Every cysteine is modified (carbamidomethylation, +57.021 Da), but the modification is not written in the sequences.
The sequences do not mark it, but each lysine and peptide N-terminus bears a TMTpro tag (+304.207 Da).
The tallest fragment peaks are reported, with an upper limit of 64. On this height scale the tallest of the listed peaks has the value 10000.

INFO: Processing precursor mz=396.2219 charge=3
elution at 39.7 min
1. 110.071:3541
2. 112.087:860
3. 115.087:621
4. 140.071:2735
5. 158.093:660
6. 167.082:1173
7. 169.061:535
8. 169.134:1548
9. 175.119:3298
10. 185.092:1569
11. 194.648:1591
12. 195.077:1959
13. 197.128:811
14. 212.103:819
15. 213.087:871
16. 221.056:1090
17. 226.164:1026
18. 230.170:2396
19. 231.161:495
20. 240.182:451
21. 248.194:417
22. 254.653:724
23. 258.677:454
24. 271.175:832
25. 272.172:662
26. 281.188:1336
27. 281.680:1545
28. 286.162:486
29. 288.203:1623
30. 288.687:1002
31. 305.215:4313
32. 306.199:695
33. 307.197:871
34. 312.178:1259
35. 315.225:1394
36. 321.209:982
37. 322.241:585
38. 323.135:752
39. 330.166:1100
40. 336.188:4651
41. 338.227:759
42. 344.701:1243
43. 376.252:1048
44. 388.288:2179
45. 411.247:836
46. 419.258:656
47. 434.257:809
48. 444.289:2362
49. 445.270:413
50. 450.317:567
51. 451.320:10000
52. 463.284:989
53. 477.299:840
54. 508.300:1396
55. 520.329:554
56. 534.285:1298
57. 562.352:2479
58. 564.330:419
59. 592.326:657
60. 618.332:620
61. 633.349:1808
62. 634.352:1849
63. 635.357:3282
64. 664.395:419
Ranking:
1. ASESPVHR 0.99
Modifications: only the fixed ones | Molecular formula: C44[13C]7H84N14[15N]2O16 | Error: +1.0 ppm | Explained intensity: 22% | From protein: Polyisoprenoid diphosphate/phosphate phosphohydrolase PLPP6 (PLPP6, Q8IY26) | Measured neutral mass: 1185.644 Da | Order not fixed by the main ion series: none
Fragment annotation:
175.119: y(1)
312.178: y(2)
411.247: y(3)
508.300: y(4)
254.653: y(4) 2+
376.252: b(1)
463.284: b(2)
592.326: b(3)
158.093: y(1)-NH3
445.270: b(2)-H2O
564.330: a(3)
110.071: imm(H)
112.087: imm(R-NH3)
305.215: intact tag

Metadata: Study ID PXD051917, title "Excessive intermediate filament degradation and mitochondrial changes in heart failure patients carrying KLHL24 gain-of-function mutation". The sample material stems from Homo sapiens. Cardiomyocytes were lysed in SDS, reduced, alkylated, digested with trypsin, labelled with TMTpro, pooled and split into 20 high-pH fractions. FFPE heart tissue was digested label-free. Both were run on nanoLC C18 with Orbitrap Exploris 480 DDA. Protein cleavage by trypsin. Spectra were acquired by HCD fragmentation; the instrument was Orbitrap Exploris 480.